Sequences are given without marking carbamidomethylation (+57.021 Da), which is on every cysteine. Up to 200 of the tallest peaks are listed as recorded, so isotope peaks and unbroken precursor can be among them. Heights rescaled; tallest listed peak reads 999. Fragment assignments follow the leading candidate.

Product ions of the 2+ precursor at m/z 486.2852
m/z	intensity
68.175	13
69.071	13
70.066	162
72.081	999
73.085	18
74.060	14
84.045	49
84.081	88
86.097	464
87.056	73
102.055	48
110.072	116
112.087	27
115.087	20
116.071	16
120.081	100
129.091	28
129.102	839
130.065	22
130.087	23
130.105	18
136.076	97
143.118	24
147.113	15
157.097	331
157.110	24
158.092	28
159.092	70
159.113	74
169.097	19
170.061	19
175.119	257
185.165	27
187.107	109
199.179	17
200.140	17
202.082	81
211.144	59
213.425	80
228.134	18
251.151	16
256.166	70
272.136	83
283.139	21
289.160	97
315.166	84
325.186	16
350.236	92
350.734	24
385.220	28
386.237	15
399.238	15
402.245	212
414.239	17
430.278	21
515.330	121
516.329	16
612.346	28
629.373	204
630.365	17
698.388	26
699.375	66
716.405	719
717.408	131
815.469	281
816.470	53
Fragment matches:
Imm-V: 72.081
Imm-V iso1: 73.085
Imm-L/I: 86.097
Imm-N: 87.056
Imm-R-NH3: 112.087
a2: 129.102
a2 iso1: 130.105
b2: 157.097
y1-H2O: 157.110
y1-NH3: 158.092
internal VS-CO: 159.113
internal VS-H2O: 169.097
y1: 175.119
internal VS: 187.107
internal NL-CO: 200.140
internal SN: 202.082
internal NL: 228.134
b3: 256.166
y2-NH3: 272.136
y2: 289.160
internal SNL: 315.166
b4-H2O: 325.186
y3-NH3: 385.220
y7-H2O 2+: 399.238
y3: 402.245
y4: 515.330
y4 iso1: 516.329
y5-NH3: 612.346
y5: 629.373
y6-H2O: 698.388
y6-NH3: 699.375
y6: 716.405
y6 iso1: 717.408
y7: 815.469
y7 iso1: 816.470
Proposed peptide: GVVSNLLNR
Posterior probability: 0.99
Formula: C41H74N14O13; Precursor mass error: -0.1 ppm; Cleavages seen: 7 of 8; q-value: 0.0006; Protein's organism: Dreissena polymorpha; Precursor neutral mass: 970.556 Da

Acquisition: The sample material stems from Dreissena polymorpha. The peptides result from digestion with trypsin. These spectra were measured on Q Exactive HF.